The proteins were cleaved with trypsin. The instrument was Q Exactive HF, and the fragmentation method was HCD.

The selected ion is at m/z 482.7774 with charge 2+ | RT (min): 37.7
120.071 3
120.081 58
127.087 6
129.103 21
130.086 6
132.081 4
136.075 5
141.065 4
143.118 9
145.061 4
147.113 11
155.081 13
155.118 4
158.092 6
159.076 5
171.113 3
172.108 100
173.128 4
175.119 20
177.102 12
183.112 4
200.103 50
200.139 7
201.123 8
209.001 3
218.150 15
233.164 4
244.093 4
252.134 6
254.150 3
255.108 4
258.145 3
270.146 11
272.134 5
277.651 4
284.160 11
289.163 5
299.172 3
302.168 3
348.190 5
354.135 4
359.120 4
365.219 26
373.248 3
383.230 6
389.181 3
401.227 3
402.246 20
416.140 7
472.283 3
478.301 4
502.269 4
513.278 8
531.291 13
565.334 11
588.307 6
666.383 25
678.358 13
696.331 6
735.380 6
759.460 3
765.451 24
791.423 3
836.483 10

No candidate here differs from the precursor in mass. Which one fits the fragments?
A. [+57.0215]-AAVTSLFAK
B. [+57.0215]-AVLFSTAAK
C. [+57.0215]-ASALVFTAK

Answer: A

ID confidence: high, 85%
Assigned peaks: {"120.081": "imm. F", "129.103": "y1-H2O", "130.086": "y1-NH3", "143.118": "int AV-CO", "147.113": "y1", "171.113": "int AV", "172.108": "a2", "200.103": "b2", "200.139": "y2-H2O", "201.123": "y2-NH3", "218.150": "y2", "299.172": "b3", "348.190": "y3-NH3", "365.219": "y3", "383.230": "y7++", "478.301": "y4", "565.334": "y5", "666.383": "y6", "765.451": "y7", "836.483": "y8"}